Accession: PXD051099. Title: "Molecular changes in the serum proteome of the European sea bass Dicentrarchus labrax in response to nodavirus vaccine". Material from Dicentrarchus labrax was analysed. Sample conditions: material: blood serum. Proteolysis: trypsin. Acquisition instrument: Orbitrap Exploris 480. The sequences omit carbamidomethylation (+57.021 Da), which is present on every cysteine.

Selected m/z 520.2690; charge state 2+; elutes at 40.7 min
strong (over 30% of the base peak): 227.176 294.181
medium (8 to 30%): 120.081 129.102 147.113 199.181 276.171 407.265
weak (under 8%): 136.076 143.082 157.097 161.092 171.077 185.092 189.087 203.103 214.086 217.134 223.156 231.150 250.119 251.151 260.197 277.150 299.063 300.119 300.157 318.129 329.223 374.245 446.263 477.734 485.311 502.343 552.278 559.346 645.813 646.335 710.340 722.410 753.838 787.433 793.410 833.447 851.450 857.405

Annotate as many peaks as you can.
- y1, 147.11
- y2, 260.20
- y4, 446.26
- y5, 559.35
- y6, 722.41
- y7, 851.45
- b2, 189.09
- b3, 318.13
- y1-H2O, 129.10
- y7-H2O, 833.45
- b2-H2O, 171.08
- b3-H2O, 300.12
- a2, 161.09
- internal LGE, 300.16
- immonium Y, 136.08

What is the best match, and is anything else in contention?
STEYLGELK
Est. probability: 99%
Could also be: none found

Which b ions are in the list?
b2 and b3.

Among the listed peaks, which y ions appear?
y1, y2, y4, y5, y6 and y7.

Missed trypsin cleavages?
Missed cleavages: none.

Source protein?
Apolipoprotein Eb (A0A8C4DAF8), residues 120 to 128.